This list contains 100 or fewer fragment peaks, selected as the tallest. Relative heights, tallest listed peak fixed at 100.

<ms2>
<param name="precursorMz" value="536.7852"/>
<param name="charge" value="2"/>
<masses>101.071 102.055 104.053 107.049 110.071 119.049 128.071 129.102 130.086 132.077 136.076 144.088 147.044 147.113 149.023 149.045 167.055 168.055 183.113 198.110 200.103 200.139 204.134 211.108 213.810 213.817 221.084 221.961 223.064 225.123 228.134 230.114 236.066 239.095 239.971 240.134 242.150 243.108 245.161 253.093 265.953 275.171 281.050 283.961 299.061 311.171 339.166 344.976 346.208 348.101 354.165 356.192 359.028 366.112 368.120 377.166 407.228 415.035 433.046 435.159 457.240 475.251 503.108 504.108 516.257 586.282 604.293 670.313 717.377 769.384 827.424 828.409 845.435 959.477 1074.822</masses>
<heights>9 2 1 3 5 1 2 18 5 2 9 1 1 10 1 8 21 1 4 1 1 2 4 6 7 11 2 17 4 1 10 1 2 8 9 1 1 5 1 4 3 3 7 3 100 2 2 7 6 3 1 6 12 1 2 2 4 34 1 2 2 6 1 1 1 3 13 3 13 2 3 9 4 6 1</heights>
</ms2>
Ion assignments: 147.11 -> y1 +K, 275.17 -> y2 +Q, 346.21 -> y3 +A, 475.25 -> y4 +E, 604.29 -> y5 +E, 717.38 -> y6 +L, 845.44 -> y7 +Q, 959.48 -> y8 +N, 228.13 -> b2 +LN, 356.19 -> b3 +Q, 129.10 -> y1-18, 130.09 -> y1-17, 457.24 -> y4-18, 586.28 -> y5-18, 827.42 -> y7-18, 828.41 -> y7-17, 211.11 -> b2-17, 339.17 -> b3-17, 200.14 -> a2, 101.07 -> immonium Q, 102.06 -> immonium E
Rank 1: LNQLEEAQK
How sure: confident
Mods: none | Elemental formula: C45H77N13O17 | Calculated monoisotopic mass: 1071.5560 Da | Error: -0.2 ppm | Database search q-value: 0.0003 | Protein match: DNA ligase (lig, P73196) | Residues: 282-290 | Precursor neutral mass: 1071.556 Da | Order taken from the database: none

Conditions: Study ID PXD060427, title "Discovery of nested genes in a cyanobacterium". The sample derives from Synechocystis sp. PCC 6803. Conditions of this sample: strain: PCC 6803 wild type; material: cells; genotype: wild type carrying rhamnose-inducible FLAG-tagged protein plasmid; medium: CD medium, high-density cultivation; time: 24 h after rhamnose induction; extract: anti-FLAG co-immunoprecipitation eluate. Enzyme used for proteolysis: trypsin. Measurements were performed with Q Exactive HF as the instrument. Peaks come from MaxQuant's processed lists, in which most multiply charged fragments are given as 1+.